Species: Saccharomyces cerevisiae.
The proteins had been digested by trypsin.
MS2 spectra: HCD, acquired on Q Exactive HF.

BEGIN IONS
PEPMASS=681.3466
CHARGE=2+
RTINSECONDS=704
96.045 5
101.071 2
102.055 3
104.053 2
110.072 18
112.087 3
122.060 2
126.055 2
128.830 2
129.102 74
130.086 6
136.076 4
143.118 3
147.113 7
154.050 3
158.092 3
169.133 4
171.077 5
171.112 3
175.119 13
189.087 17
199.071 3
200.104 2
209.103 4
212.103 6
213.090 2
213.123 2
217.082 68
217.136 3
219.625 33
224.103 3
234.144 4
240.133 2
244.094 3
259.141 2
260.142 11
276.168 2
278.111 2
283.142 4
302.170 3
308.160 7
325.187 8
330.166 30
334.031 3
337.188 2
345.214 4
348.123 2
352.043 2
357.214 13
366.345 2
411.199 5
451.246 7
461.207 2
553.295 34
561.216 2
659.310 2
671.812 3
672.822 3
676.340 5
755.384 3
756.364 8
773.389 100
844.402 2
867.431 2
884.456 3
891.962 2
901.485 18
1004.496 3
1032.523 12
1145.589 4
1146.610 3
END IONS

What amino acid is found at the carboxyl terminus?
R, arginine.

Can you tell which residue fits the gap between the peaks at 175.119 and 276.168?
Spacing 101.049 -> threonine (T), residue mass 101.048.

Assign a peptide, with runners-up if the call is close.
#1 SELMKPNAQSTR 0.99

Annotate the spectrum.
175.119 → y1 +R
276.168 → y2 +T
676.340 → y6
773.389 → y7 +P
901.485 → y8 +K
451.246 → y8(2+)
1032.523 → y9 +M
217.082 → b2 +SE
330.166 → b3 +L
461.207 → b4 +M
158.092 → y1-NH3
259.141 → y2-NH3
659.310 → y6-NH3
755.384 → y7-H2O
756.364 → y7-NH3
884.456 → y8-NH3
199.071 → b2-H2O
189.087 → a2
302.170 → a3
200.104 → int(AQ)
212.103 → int(PN)
260.142 → int(MK)
283.142 → int(PNA)
411.199 → int(PNAQ)
101.071 → imm(Q)
102.055 → imm(E)
104.053 → imm(M)
112.087 → imm(R-NH3)